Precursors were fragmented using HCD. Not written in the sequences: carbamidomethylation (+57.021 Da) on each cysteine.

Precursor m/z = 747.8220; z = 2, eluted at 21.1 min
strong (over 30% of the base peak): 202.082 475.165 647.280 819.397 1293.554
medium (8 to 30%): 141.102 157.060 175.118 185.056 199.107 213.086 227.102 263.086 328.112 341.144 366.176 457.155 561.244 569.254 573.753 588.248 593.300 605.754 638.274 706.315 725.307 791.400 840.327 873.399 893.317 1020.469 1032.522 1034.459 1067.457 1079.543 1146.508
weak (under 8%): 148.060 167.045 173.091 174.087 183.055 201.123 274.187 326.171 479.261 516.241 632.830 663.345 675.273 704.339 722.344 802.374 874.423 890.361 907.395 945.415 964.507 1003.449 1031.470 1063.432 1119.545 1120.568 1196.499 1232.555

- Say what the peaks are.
  647.280: y11²⁺; 475.165: y4; 1293.554: y11; 202.082: b2; 227.102: internal PE; 1067.457: y9; 706.315: internal PENLDH; 638.274: b6-NH3; 199.107: internal PE-CO; 328.112: internal PDD; 341.144: internal NPE; 588.248: y5; 213.086: internal PD; 1020.469: b9; 185.056: b2-NH3; 569.254: internal PENLD; 366.176: internal LDH; 263.086: y2; 840.327: y7; 725.307: y6; 457.155: y4-H2O; 1196.499: y10; 148.060: y1; 174.087: a2; 479.261: internal LDHL; 1003.449: b9-NH3; 326.171: internal LPD; 1232.555: b11; 907.395: b8; 890.361: b8-NH3

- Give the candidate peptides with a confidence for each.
  SNPENLDHLPDDE (99%)

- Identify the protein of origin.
  Ubiquitin carboxyl-terminal hydrolase 2 (USP2, O75604), residues 382 to 394.

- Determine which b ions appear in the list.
  b2, b8, b9 and b11.

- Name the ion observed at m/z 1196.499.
  Ion: y10. m/z: 1196.499. Corresponds to the last 10 residues (ENLDHLPDDE), charge 1+.

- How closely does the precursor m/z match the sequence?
  The expected m/z is 747.8208, making the error +1.6 ppm.